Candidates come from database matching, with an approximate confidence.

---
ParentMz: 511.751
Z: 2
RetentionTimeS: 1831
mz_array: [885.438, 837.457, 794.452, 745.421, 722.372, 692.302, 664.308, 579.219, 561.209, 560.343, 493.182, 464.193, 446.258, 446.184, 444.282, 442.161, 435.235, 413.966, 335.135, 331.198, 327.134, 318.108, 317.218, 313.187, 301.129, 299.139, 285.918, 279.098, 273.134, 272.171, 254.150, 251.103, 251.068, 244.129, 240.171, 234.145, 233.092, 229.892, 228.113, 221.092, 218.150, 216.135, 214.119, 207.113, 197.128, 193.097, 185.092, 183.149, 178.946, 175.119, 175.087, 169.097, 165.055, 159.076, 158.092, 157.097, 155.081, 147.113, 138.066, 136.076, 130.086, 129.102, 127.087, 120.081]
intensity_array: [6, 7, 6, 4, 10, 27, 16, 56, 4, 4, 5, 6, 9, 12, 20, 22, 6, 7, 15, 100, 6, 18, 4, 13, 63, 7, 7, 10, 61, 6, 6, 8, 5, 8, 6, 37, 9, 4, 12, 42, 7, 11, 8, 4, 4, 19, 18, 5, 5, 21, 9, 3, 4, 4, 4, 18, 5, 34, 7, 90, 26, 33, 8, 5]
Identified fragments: 331.198: y3 | 136.076: imm(Y) | 301.129: b2 | 273.134: a2 | 579.219: b4 | 234.145: y2 | 147.113: y1 | 129.102: y1-H2O | 692.302: b5 | 130.086: y1-NH3 | 442.161: internal YYD | 444.282: y4 | 185.092: internal PS | 157.097: internal PS-CO | 664.308: a5 | 313.187: y3-H2O | 446.184: b3-H2O | 216.135: y2-H2O | 722.372: y6 | 279.098: internal YD | 251.103: internal YD-CO | 299.139: internal YY-CO | 885.438: y7 | 464.193: b3 | 327.134: internal YY | 561.209: b4-H2O
Interpretation: HYYDIPSK
Match probability: 99%
Mods: none
Theoretical neutral mass: 1021.4869 Da
Cleavages seen: 7 of 7
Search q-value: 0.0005
Protein: 3-hydroxyacyl-CoA dehydrogenase (GCM10007049_11080, A0A918PRJ7)
Position in protein: 452-459
Measured neutral mass: 1021.487 Da
Order not fixed by the main ion series: none

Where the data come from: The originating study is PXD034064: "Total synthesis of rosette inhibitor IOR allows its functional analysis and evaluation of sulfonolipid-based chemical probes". Digestion enzyme: trypsin.